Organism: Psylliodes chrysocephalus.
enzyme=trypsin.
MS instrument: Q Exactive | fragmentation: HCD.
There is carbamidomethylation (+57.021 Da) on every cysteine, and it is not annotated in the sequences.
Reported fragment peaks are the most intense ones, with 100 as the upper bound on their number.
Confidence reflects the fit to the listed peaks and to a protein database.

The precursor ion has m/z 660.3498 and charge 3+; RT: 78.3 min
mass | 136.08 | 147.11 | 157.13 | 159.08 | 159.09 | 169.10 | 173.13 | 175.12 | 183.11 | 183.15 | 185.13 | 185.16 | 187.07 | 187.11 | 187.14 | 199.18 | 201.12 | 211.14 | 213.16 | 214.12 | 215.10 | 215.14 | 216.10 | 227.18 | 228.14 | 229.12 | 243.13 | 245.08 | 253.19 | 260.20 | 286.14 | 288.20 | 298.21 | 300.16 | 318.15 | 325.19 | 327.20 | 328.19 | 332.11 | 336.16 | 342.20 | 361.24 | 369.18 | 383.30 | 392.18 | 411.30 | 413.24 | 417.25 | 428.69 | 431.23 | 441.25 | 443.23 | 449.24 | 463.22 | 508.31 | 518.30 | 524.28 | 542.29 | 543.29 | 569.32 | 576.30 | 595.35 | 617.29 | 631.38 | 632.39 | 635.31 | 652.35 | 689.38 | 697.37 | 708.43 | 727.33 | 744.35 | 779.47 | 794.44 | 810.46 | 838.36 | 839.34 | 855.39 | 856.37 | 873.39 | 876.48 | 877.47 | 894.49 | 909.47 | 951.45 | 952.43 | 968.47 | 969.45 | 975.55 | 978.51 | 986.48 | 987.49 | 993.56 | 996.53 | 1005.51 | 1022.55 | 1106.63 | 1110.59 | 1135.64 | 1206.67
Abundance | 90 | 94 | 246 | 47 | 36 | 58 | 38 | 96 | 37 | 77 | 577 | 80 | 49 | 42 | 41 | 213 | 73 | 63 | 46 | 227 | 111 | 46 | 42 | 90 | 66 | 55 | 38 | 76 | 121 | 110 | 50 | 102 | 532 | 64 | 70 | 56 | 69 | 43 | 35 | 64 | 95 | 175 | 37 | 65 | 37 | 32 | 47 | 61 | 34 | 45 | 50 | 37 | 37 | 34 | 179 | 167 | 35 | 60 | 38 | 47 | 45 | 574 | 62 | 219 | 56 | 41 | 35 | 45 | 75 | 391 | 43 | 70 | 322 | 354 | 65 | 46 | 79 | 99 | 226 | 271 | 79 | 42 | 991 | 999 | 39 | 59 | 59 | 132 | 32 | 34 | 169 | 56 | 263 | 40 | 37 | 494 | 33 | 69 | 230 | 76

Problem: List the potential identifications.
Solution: VNLNTSDELVDAISFTLK
Confidence: 99%

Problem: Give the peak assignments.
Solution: y_1 at 147.11, y_2 at 260.20, y_3 at 361.24, y_4 at 508.31, y_5 at 595.35, y_6 at 708.43, y_7 at 779.47, y_8 at 894.49, y_9 at 993.56, b_2 at 214.12, b_3 at 327.20, b_4 at 441.25, b_5 at 542.29, b_7 at 744.35, b_8 at 873.39, b_9 at 986.48, y_8-H2O at 876.48, y_8-NH3 at 877.47, y_9-H2O at 975.55, b_5-H2O at 524.28, b_7-NH3 at 727.33, b_8-H2O at 855.39, b_8-NH3 at 856.37, b_9-H2O at 968.47, b_9-NH3 at 969.45, internal-VDA at 286.14, internal-DAI at 300.16, internal-SFT-H2O at 318.15, internal-LVD at 328.19, internal-SDE at 332.11, internal-SFT at 336.16, internal-ELV at 342.20, internal-ISFT at 449.24